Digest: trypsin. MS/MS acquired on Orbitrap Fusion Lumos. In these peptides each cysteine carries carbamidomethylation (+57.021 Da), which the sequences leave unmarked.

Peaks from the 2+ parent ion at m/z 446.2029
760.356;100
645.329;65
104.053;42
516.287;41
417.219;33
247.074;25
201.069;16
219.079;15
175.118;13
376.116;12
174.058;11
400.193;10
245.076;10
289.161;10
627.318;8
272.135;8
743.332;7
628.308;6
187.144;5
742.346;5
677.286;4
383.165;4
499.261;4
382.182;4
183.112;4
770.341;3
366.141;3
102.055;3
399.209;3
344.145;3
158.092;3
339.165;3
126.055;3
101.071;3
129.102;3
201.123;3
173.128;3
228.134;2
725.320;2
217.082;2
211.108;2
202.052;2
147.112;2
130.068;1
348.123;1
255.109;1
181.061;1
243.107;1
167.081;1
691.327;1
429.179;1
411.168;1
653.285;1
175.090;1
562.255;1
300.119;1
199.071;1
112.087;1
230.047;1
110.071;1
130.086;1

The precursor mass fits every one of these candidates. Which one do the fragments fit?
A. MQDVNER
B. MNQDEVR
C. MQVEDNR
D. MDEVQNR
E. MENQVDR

D

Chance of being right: 0.99
Fragment assignments: 101.07: immonium Q; 102.06: immonium E; 104.05: immonium M; 112.09: immonium R-NH3; 158.09: y1-NH3; 175.12: y1; 217.08: int DE-CO; 219.08: a2; 228.13: int VQ; 243.11: int QN; 245.08: int DE; 247.07: b2; 272.14: y2-NH3; 289.16: y2; 344.15: int DEV; 348.12: a3; 376.12: b3; 399.21: y3-H2O; 400.19: y3-NH3; 417.22: y3; 499.26: y4-NH3; 516.29: y4; 627.32: y5-H2O; 628.31: y5-NH3; 645.33: y5; 742.35: y6-H2O; 743.33: y6-NH3; 760.36: y6